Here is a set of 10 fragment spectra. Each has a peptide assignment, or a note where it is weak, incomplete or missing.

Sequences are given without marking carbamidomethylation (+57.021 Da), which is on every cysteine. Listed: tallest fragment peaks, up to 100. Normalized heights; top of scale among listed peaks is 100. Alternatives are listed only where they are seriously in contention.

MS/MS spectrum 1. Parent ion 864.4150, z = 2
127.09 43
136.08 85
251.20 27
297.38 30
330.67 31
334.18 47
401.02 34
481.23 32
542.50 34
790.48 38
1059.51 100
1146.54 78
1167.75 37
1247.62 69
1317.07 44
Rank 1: GLYFTSGTQEGSPIDR
Confidence in the match: low, 60%
Other contenders: other (low, 40%)
Fragment matches: 136.08: imm(Y), 334.18: b3+, 1059.51: y10+, 1146.54: y11+

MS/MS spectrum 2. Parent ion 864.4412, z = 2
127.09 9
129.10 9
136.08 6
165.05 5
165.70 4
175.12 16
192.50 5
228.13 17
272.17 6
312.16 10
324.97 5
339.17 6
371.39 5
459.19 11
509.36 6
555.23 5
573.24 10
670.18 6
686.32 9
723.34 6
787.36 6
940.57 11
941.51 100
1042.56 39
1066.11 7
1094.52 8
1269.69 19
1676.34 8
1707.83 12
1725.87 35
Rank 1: DPVM(ox)NLTPGQVGQSLR
Confidence in the match: high, 90%
Molecular formula: C72H122N22O25S | Theoretical neutral mass: 1726.8672 Da | Precursor error: +0.4 ppm | Backbone bonds with an ion: 6 of 15
Fragment matches: 175.12: y1+, 228.13: int NL, 312.16: b3+, 459.19: b4+, 555.23: b5-H2O+, 573.24: b5+, 686.32: b6+, 787.36: b7+, 941.51: y9+, 1042.56: y10+, 1269.69: y12+

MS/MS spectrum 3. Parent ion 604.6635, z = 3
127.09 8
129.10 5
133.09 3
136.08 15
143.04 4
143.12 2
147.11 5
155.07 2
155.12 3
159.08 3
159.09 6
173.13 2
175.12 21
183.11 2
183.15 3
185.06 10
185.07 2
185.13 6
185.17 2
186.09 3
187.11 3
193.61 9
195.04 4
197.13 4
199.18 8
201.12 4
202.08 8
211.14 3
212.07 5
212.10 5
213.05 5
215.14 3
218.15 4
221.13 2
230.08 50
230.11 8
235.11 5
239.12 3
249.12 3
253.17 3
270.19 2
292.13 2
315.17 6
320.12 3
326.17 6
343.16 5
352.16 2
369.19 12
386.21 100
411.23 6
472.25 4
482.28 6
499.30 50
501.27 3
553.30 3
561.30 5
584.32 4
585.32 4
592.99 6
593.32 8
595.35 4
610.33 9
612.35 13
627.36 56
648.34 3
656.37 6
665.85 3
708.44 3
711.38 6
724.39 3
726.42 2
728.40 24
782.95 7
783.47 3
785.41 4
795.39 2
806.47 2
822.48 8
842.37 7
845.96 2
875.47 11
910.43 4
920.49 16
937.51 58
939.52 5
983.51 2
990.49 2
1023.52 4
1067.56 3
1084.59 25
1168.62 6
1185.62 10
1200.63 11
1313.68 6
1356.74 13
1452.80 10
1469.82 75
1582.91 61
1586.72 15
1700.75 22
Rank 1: DNLLRPLDFTQLPNR
Confidence in the match: very high, 99%
Molecular formula: C80H130N24O24 | Theoretical neutral mass: 1810.9690 Da | Precursor error: -0.2 ppm | Backbone bonds with an ion: 11 of 14
Fragment matches: 175.12: y1+, 183.15: int PL-CO, 193.61: y3++, 202.08: a2+, 211.14: int PL, 212.07: b2-H2O+, 212.10: int PN, 213.05: b2-NH3+, 221.13: int FT-CO, 230.08: b2+, 230.11: int TQ, 249.12: int FT, 270.19: int LR, 315.17: a3+, 326.17: int PLD, 343.16: b3+, 369.19: y3-NH3+, 386.21: y3+, 482.28: y4-NH3+, 499.30: y4+, 584.32: b10-H2O++, 593.32: b10++, 610.33: y5-NH3+, 612.35: b5+, 627.36: y5+, 648.34: b11-H2O++, 711.38: y6-NH3+, 728.40: y6+, 782.95: y13-H2O++, 822.48: b7+, 875.47: y7+, 920.49: b8-NH3+, 937.51: b8+, 1084.59: b9+, 1185.62: b10+, 1200.63: y10+, 1313.68: b11+, 1356.74: y11+, 1452.80: y12-NH3+, 1469.82: y12+, 1582.91: y13+

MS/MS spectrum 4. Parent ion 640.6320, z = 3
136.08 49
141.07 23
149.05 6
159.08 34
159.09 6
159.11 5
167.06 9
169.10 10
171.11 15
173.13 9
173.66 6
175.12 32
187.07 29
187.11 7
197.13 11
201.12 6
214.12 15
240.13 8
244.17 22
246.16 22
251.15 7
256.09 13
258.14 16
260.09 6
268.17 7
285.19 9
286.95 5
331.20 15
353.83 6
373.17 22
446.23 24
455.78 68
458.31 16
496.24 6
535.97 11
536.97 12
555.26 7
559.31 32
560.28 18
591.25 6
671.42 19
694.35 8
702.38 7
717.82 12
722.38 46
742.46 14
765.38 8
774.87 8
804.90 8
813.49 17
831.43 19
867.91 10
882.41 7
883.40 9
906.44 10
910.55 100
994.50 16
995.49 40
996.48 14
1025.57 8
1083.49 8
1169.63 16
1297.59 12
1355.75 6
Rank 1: GESVLHDVSNCYIDSPK
Confidence in the match: very high, 99%
Molecular formula: C81H126N22O30S | Theoretical neutral mass: 1918.8731 Da | Precursor error: +0.6 ppm | Backbone bonds with an ion: 11 of 16
Fragment matches: 136.08: imm(Y), 159.08: a2+, 187.07: b2+, 244.17: y2+, 256.09: b3-H2O+, 331.20: y3+, 373.17: b4+, 446.23: y4+, 559.31: y5+, 591.25: b11-NH3++, 717.82: y12++, 722.38: y6+, 882.41: y7+, 906.44: b9-H2O+, 1083.49: y9+, 1297.59: y11+

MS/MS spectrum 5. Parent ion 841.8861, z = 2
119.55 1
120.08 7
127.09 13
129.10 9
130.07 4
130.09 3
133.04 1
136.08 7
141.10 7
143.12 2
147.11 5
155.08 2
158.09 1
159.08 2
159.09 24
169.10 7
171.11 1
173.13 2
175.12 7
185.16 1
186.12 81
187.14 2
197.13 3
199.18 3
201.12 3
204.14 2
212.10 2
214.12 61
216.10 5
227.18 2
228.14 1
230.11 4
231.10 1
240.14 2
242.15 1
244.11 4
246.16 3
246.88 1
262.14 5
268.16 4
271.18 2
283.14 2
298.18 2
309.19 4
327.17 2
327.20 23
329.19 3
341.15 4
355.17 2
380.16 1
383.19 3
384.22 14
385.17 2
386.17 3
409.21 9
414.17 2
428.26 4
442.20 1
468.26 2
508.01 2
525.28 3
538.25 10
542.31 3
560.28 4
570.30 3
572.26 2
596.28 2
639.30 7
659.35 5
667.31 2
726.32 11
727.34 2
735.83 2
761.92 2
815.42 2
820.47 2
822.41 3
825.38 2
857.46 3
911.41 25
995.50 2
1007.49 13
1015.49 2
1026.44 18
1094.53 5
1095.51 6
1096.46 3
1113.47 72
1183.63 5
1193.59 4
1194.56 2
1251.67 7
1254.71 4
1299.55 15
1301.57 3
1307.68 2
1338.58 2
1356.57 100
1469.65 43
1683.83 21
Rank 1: NVLGWSDANSTEFDK
Confidence in the match: very high, 99%
Molecular formula: C73H107N19O27 | Theoretical neutral mass: 1681.7584 Da | Precursor error: -0.4 ppm | Backbone bonds with an ion: 12 of 14
Fragment matches: 120.08: imm(F), 129.10: y1-H2O+, 130.09: y1-NH3+, 143.12: int LG-CO, 147.11: y1+, 159.09: imm(W), 171.11: int LG, 186.12: a2+, 214.12: b2+, 231.10: int TE, 244.11: int GW, 262.14: y2+, 309.19: b3-H2O+, 327.20: b3+, 384.22: b4+, 409.21: y3+, 538.25: y4+, 542.31: a5+, 570.30: b5+, 639.30: y5+, 726.32: y6+, 825.38: b8-H2O+, 911.41: y8+, 1026.44: y9+, 1113.47: y10+, 1299.55: y11+, 1356.57: y12+, 1469.65: y13+

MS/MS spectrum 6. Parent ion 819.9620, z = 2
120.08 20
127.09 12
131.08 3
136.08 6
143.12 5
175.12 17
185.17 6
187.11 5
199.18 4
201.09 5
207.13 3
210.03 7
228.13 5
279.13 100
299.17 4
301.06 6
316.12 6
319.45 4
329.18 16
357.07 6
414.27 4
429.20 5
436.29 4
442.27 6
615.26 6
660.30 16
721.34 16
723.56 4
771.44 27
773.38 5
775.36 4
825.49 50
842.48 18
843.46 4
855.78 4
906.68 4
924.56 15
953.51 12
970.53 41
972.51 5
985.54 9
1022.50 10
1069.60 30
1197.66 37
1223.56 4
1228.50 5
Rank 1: SALGIQVQAPSIDIAR
Confidence in the match: high, 90%
Molecular formula: C71H123N21O23 | Theoretical neutral mass: 1637.9101 Da | Precursor error: -0.4 ppm | Backbone bonds with an ion: 7 of 15
Fragment matches: 131.08: a2+, 175.12: y1+, 299.17: int GIQ, 329.18: b4+, 414.27: a5+, 442.27: b5+, 771.44: y7+, 842.48: y8+, 953.51: y9-NH3+, 970.53: y9+, 1069.60: y10+, 1197.66: y11+

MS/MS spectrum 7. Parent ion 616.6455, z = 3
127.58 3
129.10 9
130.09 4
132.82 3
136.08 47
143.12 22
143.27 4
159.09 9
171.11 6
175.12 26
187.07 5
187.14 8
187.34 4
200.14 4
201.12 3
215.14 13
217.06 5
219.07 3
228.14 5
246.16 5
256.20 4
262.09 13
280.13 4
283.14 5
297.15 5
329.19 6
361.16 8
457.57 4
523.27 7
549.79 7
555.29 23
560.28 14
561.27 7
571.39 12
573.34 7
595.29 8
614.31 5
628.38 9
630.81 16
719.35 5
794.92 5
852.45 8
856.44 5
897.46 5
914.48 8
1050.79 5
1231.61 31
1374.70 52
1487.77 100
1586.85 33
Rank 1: M(ox)NVLFEERPSLHGFR
Confidence in the match: high, 90%
Molecular formula: C82H126N24O23S | Theoretical neutral mass: 1846.9148 Da | Precursor error: -0.1 ppm | Backbone bonds with an ion: 6 of 14
Fragment matches: 175.12: y1+, 201.12: int SL, 262.09: b2+, 361.16: b3+, 549.79: y9++, 614.31: y10++, 1374.70: y11+, 1487.77: y12+, 1586.85: y13+

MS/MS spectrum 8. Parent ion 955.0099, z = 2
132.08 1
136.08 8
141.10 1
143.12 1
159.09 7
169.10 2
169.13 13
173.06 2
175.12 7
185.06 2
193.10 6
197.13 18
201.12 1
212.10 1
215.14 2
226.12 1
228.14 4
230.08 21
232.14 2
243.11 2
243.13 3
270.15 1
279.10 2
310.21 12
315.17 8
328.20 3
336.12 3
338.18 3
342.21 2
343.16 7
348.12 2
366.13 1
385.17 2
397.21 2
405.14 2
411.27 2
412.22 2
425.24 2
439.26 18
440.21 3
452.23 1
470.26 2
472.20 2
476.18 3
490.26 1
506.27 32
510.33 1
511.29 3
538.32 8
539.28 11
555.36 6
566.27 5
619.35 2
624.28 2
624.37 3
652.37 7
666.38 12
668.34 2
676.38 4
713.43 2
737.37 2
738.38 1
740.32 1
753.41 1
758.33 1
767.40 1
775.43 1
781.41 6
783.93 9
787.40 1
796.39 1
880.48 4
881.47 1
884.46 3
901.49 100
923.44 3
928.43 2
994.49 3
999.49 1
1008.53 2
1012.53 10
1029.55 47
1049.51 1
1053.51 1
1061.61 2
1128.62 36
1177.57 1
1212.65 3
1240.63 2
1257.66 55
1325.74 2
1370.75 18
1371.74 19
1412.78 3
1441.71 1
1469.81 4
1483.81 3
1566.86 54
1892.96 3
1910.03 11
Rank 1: DGGLPVIEVQPQGLPAYR
Confidence in the match: very high, 99%
Molecular formula: C86H137N23O26 | Theoretical neutral mass: 1908.0105 Da | Precursor error: -2.8 ppm | Backbone bonds with an ion: 14 of 17
Fragment matches: 136.08: imm(Y), 141.10: int PA-CO, 169.10: int PA, 169.13: int PV-CO, 173.06: b2+, 175.12: y1+, 197.13: int PV, 215.14: int IE-CO, 226.12: int QP, 228.14: int VQ, 230.08: b3+, 243.13: int IE, 310.21: int LPV, 315.17: a4+, 338.18: y2+, 343.16: b4+, 412.22: a5+, 439.26: int PVIE, 440.21: b5+, 470.26: int IEVQ, 506.27: y4+, 511.29: a6+, 538.32: int PVIEV, 539.28: b6+, 619.35: y5+, 624.37: a7+, 652.37: b7+, 666.38: int PVIEVQ, 676.38: y6+, 775.43: y14-NH3++, 781.41: b8+, 783.93: y14++, 880.48: b9+, 884.46: y8-NH3+, 901.49: y8+, 1008.53: b10+, 1012.53: y9-NH3+, 1029.55: y9+, 1128.62: y10+, 1240.63: y11-NH3+, 1257.66: y11+, 1370.75: y12+, 1371.74: y12+ isotope, 1469.81: y13+, 1566.86: y14+

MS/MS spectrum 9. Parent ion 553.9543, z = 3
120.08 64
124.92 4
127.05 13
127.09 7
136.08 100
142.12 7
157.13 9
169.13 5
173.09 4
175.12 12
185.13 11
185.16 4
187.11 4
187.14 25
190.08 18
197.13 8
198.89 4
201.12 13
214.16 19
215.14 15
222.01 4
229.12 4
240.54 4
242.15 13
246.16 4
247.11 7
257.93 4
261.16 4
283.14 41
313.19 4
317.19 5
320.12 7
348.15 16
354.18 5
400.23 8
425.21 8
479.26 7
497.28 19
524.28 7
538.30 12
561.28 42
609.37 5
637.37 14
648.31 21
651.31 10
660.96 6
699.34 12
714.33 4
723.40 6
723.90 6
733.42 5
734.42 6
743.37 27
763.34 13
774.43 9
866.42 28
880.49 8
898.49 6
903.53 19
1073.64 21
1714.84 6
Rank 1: LPQQAVFLDSPM(ox)AAR
Confidence in the match: very high, 98%
Molecular formula: C73H118N20O22S | Theoretical neutral mass: 1658.8450 Da | Precursor error: -2.4 ppm | Backbone bonds with an ion: 8 of 14
Fragment matches: 120.08: imm(F), 175.12: y1+, 246.16: y2+, 317.19: y3+, 400.23: y4-CH4SO+, 425.21: int PQQA, 497.28: y5-CH4SO+, 524.28: int PQQAV, 538.30: b5+, 561.28: y5+, 609.37: a6+, 637.37: b6+, 648.31: y6+, 699.34: y7-CH4SO+, 763.34: y7+, 880.49: b8-NH3+

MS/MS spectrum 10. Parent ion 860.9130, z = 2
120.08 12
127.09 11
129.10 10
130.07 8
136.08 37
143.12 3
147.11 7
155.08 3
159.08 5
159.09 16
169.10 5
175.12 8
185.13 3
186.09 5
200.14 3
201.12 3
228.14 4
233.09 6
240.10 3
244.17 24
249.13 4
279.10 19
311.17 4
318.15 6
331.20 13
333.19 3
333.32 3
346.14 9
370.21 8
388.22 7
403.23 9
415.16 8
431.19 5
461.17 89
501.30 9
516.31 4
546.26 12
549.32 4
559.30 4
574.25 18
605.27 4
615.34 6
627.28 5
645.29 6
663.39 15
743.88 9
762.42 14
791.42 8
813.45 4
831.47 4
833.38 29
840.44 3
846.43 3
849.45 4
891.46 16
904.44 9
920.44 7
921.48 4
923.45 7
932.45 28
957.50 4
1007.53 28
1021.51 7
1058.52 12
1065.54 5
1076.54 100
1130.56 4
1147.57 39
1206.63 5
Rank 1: (pyro)-QAYDLAGQEFNLGSPK
Confidence in the match: very high, 99%
Molecular formula: C77H113N19O26 | Theoretical neutral mass: 1719.8104 Da | Precursor error: +0.6 ppm | Backbone bonds with an ion: 12 of 15
Fragment matches: 120.08: imm(F), 129.10: y1-H2O+, 136.08: imm(Y), 147.11: y1+, 155.08: a2+, 185.13: int LA, 186.09: int GQ, 228.14: int NL, 244.17: y2+, 279.10: int YD, 318.15: a3+, 331.20: y3+, 346.14: b3+, 370.21: y4-H2O+, 388.22: y4+, 461.17: b4+, 501.30: y5+, 546.26: a5+, 574.25: b5+, 615.34: y6+, 627.28: b6-H2O+, 645.29: b6+, 762.42: y7+, 891.46: y8+, 1058.52: y10-H2O+, 1076.54: y10+, 1130.56: y11-NH3+, 1147.57: y11+

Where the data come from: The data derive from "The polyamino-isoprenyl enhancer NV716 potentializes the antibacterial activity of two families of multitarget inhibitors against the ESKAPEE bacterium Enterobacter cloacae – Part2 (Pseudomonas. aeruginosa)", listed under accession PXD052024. The sample under study is from Pseudomonas aeruginosa BWHPSA046. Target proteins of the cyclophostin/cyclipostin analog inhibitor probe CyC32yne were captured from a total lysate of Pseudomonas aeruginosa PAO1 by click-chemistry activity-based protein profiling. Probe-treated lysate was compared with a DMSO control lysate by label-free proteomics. The digest was prepared with trypsin. The mass spectrometer was Q Exactive Plus. Note that fragments of known charge are reported as if singly charged.